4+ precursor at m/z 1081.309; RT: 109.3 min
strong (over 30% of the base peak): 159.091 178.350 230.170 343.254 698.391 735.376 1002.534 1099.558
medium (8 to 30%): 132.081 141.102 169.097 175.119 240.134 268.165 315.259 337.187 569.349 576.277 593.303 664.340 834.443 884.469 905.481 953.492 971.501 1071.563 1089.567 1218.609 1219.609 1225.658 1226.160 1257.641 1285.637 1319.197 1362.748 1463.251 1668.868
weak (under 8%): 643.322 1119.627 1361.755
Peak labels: 141.10: int PA-CO, 159.09: imm. W, 169.10: int PA, 175.12: y1, 230.17: intact tag, 240.13: int PAA, 268.17: int PAV, 315.26: a1, 337.19: int PPAA, 343.25: b1, 569.35: b3, 576.28: y5-NH3, 593.30: y5, 664.34: y6, 698.39: b4, 735.38: y7, 834.44: y8, 884.47: b5, 905.48: y9, 953.49: b6-H2O, 971.50: b6, 1002.53: y10, 1071.56: y11-H2O, 1089.57: y11, 1099.56: b7, 1218.61: y12, 1219.61: y12 isotope, 1225.66: y24 2+, 1226.16: y24 2+ isotope, 1257.64: a8, 1285.64: b8
Plausible peptides: {"[TMT6plex]-LPEEWSQWLGGSSWPGYVRPLPPAAIESPAVAAPAYSR": "90%"}
Mods: a TMT 6/10/11-plex tag on the N-terminus
Chemical formula: C199[13C]4H298N49[15N]O55
Theoretical neutral mass: 4321.2163 Da
Intensity explained: 85%
Backbone bonds with an ion: 17 of 37
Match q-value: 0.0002
From protein: Heat shock protein beta-1 (HSPB1, P04792)
Order taken from the database: P2-E3, L9-W14, P15-I26, P34-S37

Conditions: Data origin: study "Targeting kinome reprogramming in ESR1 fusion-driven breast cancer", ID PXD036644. The study covers Homo sapiens and Mus musculus. Conditions of this sample: material: patient-derived xenograft tumor; clinical group: ER-positive breast cancer; fraction: 05. Peptides were generated by digestion with trypsin. MS/MS on LTQ Orbitrap, fragmentation by HCD.